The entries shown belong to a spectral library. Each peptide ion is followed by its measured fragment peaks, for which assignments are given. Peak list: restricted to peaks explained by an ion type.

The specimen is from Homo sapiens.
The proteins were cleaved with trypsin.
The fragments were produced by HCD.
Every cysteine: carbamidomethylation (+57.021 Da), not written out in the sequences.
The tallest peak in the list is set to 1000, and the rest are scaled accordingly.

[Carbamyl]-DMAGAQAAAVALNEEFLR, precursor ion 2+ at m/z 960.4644
• 101.07: 109 [Q immonium]
• 104.05: 206 [M immonium]
• 120.08: 151 [F immonium]
• 175.12: 134 [y(1)+]
• 200.10: 88 [int AQ]
• 257.12: 88 [int GAQ]
• 259.09: 104 [int EE]
• 271.14: 104 [int AQA]
• 290.08: 428 [b(2)+]
• 328.16: 221 [int AGAQ]
• 343.11: 132 [b(3)-H2O+]
• 361.12: 521 [b(3)+]
• 418.14: 1000 [b(4)+]
• 435.27: 103 [y(3)+]
• 489.18: 639 [b(5)+]
• 564.32: 98 [y(4)+]
• 617.24: 173 [b(6)+]
• 688.27: 737 [b(7)+]
• 693.35: 88 [y(5)+]
• 759.31: 302 [b(8)+]
• 807.40: 292 [y(6)+]
• 830.35: 214 [b(9)+]
• 920.48: 372 [y(7)+]
• 929.42: 86 [b(10)+]
• 991.52: 963 [y(8)+]
• 1090.59: 527 [y(9)+]
• 1161.63: 570 [y(10)+]
• 1232.66: 738 [y(11)+]
• 1303.70: 496 [y(12)+]
• 1431.75: 324 [y(13)+]
• 1559.82: 143 [y(15)+]
Probability: 99%

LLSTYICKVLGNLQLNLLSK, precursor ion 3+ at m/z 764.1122
• 129.10: 412 [y(1)-H2O+]
• 130.09: 73 [y(1)-NH3+]
• 136.08: 664 [Y immonium]
• 147.11: 125 [y(1)+]
• 173.13: 131 [int LS-CO]
• 199.18: 1000 [a(2)+]
• 200.14: 66 [int NL-CO]
• 201.12: 161 [int LS]
• 227.18: 344 [b(2)+]
• 228.13: 135 [int NL]
• 234.14: 259 [y(2)+]
• 237.12: 82 [int TY-CO]
• 242.15: 83 [int LQ]
• 249.16: 122 [int YI-CO]
• 265.12: 63 [int TY]
• 274.12: 97 [int IC]
• 277.15: 93 [int YI]
• 285.16: 79 [int LGN]
• 289.13: 291 [int CK]
• 296.20: 72 [b(3)-H2O+]
• 314.21: 56 [b(3)+]
• 334.14: 266 [int STY-H2O]
• 341.22: 117 [int LNL]
• 347.23: 148 [y(3)+]
• 352.15: 127 [int STY]
• 388.20: 96 [int CKV]
• 460.31: 72 [y(4)+]
• 465.23: 88 [int LSTY]
• 501.28: 106 [int ICKV]
• 574.36: 159 [y(5)+]
• 687.44: 230 [y(6)+]
• 798.48: 80 [y(7)-NH3+]
• 800.46: 59 [y(14)++]
• 815.50: 126 [y(7)+]
• 928.58: 62 [y(8)+]
• 1099.65: 173 [y(10)+]
• 1212.73: 146 [y(11)+]
• 1311.80: 86 [y(12)+]
Probability: 99%

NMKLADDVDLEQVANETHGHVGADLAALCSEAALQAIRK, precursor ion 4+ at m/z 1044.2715
• 129.10: 810 [y(1)-H2O+]
• 218.10: 442 [a(2)+]
• 229.12: 121 [int DL]
• 246.09: 294 [b(2)+]
• 302.10: 138 [int ADD]
• 303.21: 139 [y(2)+]
• 357.16: 141 [b(3)-NH3+]
• 374.19: 174 [b(3)+]
• 469.26: 165 [b(4)-H2O+]
• 487.27: 722 [b(4)+]
• 487.34: 261 [y(4)+]
• 558.31: 169 [b(5)+]
• 615.39: 411 [y(5)+]
• 623.83: 138 [y(11)++]
• 673.34: 186 [b(6)+]
• 715.90: 150 [y(13)++]
• 728.48: 348 [y(6)+]
• 788.36: 130 [b(7)+]
• 799.51: 536 [y(7)+]
• 854.06: 440 [b(24)+++]
• 870.55: 439 [y(8)+]
• 891.77: 141 [b(25)+++]
• 915.44: 172 [b(26)+++]
• 939.12: 115 [b(27)+++]
• 976.82: 136 [b(28)+++]
• 999.59: 379 [y(9)+]
• 1002.46: 253 [b(9)+]
• 1086.62: 785 [y(10)+]
• 1115.54: 168 [b(10)+]
• 1246.66: 1000 [y(11)+]
• 1308.16: 124 [y(25)-NH3++]
• 1352.20: 173 [y(26)++]
• 1359.74: 358 [y(12)+]
• 1413.73: 125 [y(13)-NH3+]
• 1430.79: 212 [y(13)+]
• 1465.74: 140 [y(28)++]
• 1501.82: 118 [y(14)+]
• 1530.29: 182 [y(29)++]
• 1858.00: 133 [y(18)+]
Probability: 99%